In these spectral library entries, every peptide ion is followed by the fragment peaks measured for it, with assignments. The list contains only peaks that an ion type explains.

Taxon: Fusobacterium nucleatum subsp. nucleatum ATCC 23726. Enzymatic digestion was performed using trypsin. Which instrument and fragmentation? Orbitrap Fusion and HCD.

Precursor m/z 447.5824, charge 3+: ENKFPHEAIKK
120.081 = 11% (imm F); 129.102 = 100% (y1-H2O); 130.086 = 23% (y1-NH3); 147.113 = 21% (y1);
226.083 = 5% (b2-H2O); 257.198 = 4% (y2-H2O); 275.208 = 10% (y2); 320.136 = 4% (HEA-H2O internal);
338.148 = 7% (HEA internal); 363.220 = 6% (y6++); 364.163 = 8% (PHE internal); 368.183 = 9% (b6-H2O++);
411.747 = 7% (y7++); 432.705 = 8% (b7-H2O++); 435.200 = 16% (PHEA internal); 451.231 = 8% (HEAI internal);
459.330 = 6% (y4); 468.223 = 5% (b8-H2O++); 501.247 = 15% (b4-H2O); 548.285 = 12% (PHEAI internal);
570.364 = 3% (y5-H2O); 588.374 = 9% (y5); 598.301 = 4% (b5-H2O); 725.433 = 6% (y6);
735.360 = 4% (b6-H2O); 822.486 = 8% (y7); 935.442 = 3% (b8-H2O)
P(correct): 0.99

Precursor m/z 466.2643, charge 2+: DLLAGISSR
112.087 = 2% (imm R-NH3); 143.118 = 4% (GI-CO internal); 157.134 = 8% (LA-CO internal); 158.093 = 7% (y1-NH3);
171.113 = 2% (GI internal); 175.072 = 2% (SS internal); 175.119 = 15% (y1); 185.129 = 5% (LA internal);
201.124 = 100% (a2); 229.119 = 47% (b2); 242.151 = 7% (LAG internal); 245.125 = 6% (y2-NH3);
258.145 = 3% (GIS internal); 262.152 = 3% (y2); 329.183 = 3% (AGIS internal); 332.157 = 12% (y3-NH3);
342.203 = 6% (b3); 349.184 = 10% (y3); 462.268 = 5% (y4); 501.279 = 2% (y5-H2O);
502.264 = 3% (y5-NH3); 519.290 = 52% (y5); 572.317 = 4% (y6-H2O); 573.302 = 3% (y6-NH3);
590.327 = 73% (y6); 685.401 = 2% (y7-H2O); 703.411 = 33% (y7)
P(correct): 0.99